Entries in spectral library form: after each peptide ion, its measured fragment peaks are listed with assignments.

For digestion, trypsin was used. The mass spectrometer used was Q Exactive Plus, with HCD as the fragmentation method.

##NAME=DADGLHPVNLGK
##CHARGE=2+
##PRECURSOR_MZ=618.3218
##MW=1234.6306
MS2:
86.10 = 988 = L/I immonium
97.66 = 74
101.07 = 94
102.05 = 136
110.07 = 786 = H immonium
115.09 = 95
120.08 = 298
129.10 = 1000 = y_1-H2O
130.09 = 404 = y_1-NH3
136.07 = 418
143.12 = 151 = internal GL-CO
147.11 = 671 = y_1
157.13 = 128
159.08 = 424 = a_2
171.11 = 115 = internal GL
173.13 = 93
175.12 = 131
185.13 = 130
185.16 = 165
186.12 = 142 = y_2-H2O
187.07 = 318 = b_2
187.11 = 104 = y_2-NH3
197.13 = 74 = internal PV
201.12 = 140
204.13 = 488 = y_2
213.16 = 117
234.14 = 118
240.13 = 79
258.14 = 148
260.09 = 88
276.15 = 133
302.10 = 85 = b_3
308.17 = 106 = internal GLH
311.17 = 178 = internal PVN
317.22 = 130 = y_3
331.12 = 75 = a_4
359.12 = 200 = b_4
382.72 = 205 = y_7^2+
391.18 = 133
431.26 = 202 = y_4
444.20 = 121
467.78 = 176 = y_9^2+
504.28 = 119
525.29 = 143 = y_10^2+
525.78 = 75
530.32 = 77 = y_5
561.30 = 77
578.29 = 81
581.26 = 186 = a_6
609.25 = 367 = b_6
627.38 = 953 = y_6
720.38 = 98
746.43 = 187
747.42 = 74 = y_7-NH3
764.44 = 248 = y_7
782.35 = 88
791.42 = 116
805.37 = 201
900.40 = 134
901.41 = 88 = b_9-H2O
919.42 = 213 = b_9
1032.50 = 95 = b_10
1049.58 = 81 = y_10
1089.52 = 89 = b_11
Est. probability: 0.99

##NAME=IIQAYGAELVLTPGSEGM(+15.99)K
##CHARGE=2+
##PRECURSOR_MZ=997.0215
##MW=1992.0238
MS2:
147.11 = 95 = y_1
172.11 = 43 = internal QA-CO
199.18 = 165 = a_2
200.10 = 122 = internal QA
215.14 = 52 = internal LT
227.17 = 106 = b_2
235.11 = 42 = internal AY
242.15 = 99 = internal IQ
292.13 = 44 = internal AYG
313.19 = 120 = internal IQA
341.18 = 98
351.17 = 76 = y_3
355.23 = 339 = b_3
363.17 = 110 = internal QAY
371.19 = 43 = internal GAEL
403.16 = 56
421.17 = 40 = internal YGAE
426.27 = 237 = b_4
474.20 = 73
476.25 = 102 = internal IQAY
560.27 = 50 = y_6-CH4SO
561.34 = 42
589.33 = 65 = b_5
593.22 = 56
603.23 = 66
604.31 = 46
605.29 = 70
624.26 = 53 = y_6
639.30 = 50
657.32 = 627 = y_7-CH4SO
703.30 = 75 = y_7-H2O
716.33 = 71
717.39 = 41 = b_7
718.39 = 54
721.31 = 1000 = y_7
733.35 = 89
740.36 = 41
758.36 = 249 = y_8-CH4SO
817.44 = 43
822.36 = 405 = y_8
828.42 = 46 = b_8-H2O
832.42 = 52
846.43 = 131 = b_8
871.45 = 192 = y_9-CH4SO
935.44 = 319 = y_9
945.51 = 67
959.52 = 57 = b_9
965.48 = 47
970.52 = 165 = y_10-CH4SO
1034.51 = 195 = y_10
1058.58 = 52 = b_10
1083.60 = 81 = y_11-CH4SO
1147.60 = 107 = y_11
1212.65 = 69
1213.64 = 44
1276.64 = 106 = y_12
1283.68 = 44 = y_13-CH4SO
1340.70 = 125 = y_14-CH4SO
1347.68 = 53 = y_13
1404.70 = 167 = y_14
1503.76 = 66 = y_15-CH4SO
1567.76 = 71 = y_15
1574.80 = 42 = y_16-CH4SO
1639.80 = 47
Est. probability: 0.99

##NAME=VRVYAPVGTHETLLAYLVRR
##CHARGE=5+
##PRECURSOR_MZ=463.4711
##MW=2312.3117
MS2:
169.13 = 603 = internal PV-CO
171.11 = 98
173.13 = 194
175.12 = 419 = y_1
185.13 = 142 = internal LA
185.16 = 195
187.14 = 103 = internal TL-CO
191.12 = 80
197.13 = 239 = internal PV
199.18 = 224 = internal LL-CO
201.12 = 216
215.14 = 108 = internal TL
227.17 = 92 = internal LL
229.12 = 109
232.63 = 146
239.11 = 109 = internal TH
239.15 = 257 = b_2-NH3
245.66 = 355
256.18 = 255 = b_2
260.20 = 135
267.11 = 96 = internal HE
281.18 = 280
327.21 = 89
327.25 = 83 = a_3
332.21 = 85
350.22 = 90
355.24 = 187 = b_3
373.28 = 99
389.24 = 154 = y_6^2+
432.00 = 173
432.25 = 153
445.78 = 140 = y_7^2+
457.60 = 461 = y_11^3+
483.93 = 155
490.32 = 280
491.27 = 157
502.32 = 203 = y_8^2+
504.29 = 116
510.29 = 387 = y_13^3+
518.31 = 744 = b_4
519.24 = 144
537.31 = 126
537.64 = 137
543.31 = 268 = y_14^3+
552.85 = 470 = y_9^2+
554.77 = 140
561.35 = 536 = a_5
575.33 = 89
575.66 = 167 = y_15^3+
582.32 = 120
589.34 = 1000 = b_5
608.36 = 92 = y_10-H2O^2+
617.37 = 627 = y_10^2+
619.29 = 111
674.88 = 100
685.89 = 309 = y_11^2+
689.41 = 94 = y_5-NH3
706.43 = 97 = y_5
707.42 = 79
736.42 = 120 = y_12^2+
748.41 = 200
755.93 = 80 = y_13-H2O^2+
764.93 = 773 = y_13^2+
814.46 = 253 = y_14^2+
Est. probability: 0.99